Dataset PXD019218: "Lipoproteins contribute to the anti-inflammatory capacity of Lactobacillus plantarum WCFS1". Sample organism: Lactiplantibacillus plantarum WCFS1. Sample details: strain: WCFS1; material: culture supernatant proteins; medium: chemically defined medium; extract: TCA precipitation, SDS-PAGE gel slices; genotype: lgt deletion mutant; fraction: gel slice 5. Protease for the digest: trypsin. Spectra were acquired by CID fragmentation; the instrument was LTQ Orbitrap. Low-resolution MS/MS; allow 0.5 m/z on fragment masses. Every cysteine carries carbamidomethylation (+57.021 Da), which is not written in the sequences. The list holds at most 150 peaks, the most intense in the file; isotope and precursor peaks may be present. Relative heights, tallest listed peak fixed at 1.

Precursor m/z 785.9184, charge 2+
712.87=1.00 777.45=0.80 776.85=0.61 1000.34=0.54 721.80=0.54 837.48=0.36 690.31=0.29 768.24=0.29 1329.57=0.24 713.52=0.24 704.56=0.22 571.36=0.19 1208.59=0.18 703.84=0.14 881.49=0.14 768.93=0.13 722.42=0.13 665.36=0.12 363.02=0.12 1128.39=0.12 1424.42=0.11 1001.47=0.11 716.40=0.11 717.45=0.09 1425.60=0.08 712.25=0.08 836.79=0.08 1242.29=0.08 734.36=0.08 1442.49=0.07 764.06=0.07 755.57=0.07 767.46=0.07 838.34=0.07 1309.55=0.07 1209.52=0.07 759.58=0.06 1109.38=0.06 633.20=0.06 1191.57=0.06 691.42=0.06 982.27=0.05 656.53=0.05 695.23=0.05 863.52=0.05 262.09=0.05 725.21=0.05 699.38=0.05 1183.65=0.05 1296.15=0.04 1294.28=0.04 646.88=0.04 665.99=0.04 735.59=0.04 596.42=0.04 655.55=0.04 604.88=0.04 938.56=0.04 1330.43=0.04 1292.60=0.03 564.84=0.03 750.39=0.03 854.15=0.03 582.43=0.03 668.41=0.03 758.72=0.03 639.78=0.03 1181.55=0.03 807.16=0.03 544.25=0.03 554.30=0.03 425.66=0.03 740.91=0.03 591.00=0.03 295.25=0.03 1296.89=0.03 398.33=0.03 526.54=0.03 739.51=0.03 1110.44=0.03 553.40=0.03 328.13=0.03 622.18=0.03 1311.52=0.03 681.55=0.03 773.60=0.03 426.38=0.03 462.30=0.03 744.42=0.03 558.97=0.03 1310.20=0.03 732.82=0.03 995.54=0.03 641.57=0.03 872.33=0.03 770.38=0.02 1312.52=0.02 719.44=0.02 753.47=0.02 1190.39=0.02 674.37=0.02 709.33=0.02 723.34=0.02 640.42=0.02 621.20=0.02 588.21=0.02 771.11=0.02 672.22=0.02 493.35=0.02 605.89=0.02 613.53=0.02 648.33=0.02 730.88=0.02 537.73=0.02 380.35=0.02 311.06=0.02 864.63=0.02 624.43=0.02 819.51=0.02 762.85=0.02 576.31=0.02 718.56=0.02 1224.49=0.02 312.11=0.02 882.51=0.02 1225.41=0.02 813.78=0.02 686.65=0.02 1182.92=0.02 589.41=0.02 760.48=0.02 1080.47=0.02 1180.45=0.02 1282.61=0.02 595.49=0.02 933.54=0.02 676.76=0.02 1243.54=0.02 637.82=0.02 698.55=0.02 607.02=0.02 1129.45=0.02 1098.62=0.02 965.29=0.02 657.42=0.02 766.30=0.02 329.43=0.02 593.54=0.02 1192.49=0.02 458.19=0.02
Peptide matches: {"KLSNKYFGGNVTDK": "confident, 99%"}
Modifications: none
Mass error: +4.5 ppm
Bond coverage: 11 of 13
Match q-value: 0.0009
Source protein: Cystine ABC transporter, substrate binding protein (lp_3209, F9UTB5)
Measured neutral mass: 1569.822 Da
Peak labels: y(2) at 262.09, b(3)-H2O at 311.06, y(3) at 363.02, y(4) at 462.30, b(5)-NH3 at 554.30, b(5) at 571.36, y(5) at 576.31, y(6) at 633.20, y(12)^2 at 665.36, y(7) at 690.31, y(7) isotope at 691.42, b(13)^2 or y(13)-H2O^2 at 712.87, b(6)-H2O at 716.40, y(13)^2 at 721.80, b(6) at 734.36, precursor-H2O^2 at 776.85, y(8) at 837.48, y(8) isotope at 838.34, b(7)-H2O at 863.52, b(7)-H2O isotope at 864.63, b(7) at 881.49, b(7) isotope at 882.51, b(8) at 938.56, b(9) at 995.54, y(9) at 1000.34, y(9) isotope at 1001.47, b(10) at 1109.38, y(10) at 1128.39, y(10) isotope at 1129.45, b(11)-NH3 at 1191.57, b(11)-NH3 isotope at 1192.49, b(11) at 1208.59, b(11) isotope at 1209.52, b(12)-NH3 at 1292.60, b(12) at 1309.55, y(12) at 1329.57, y(12) isotope at 1330.43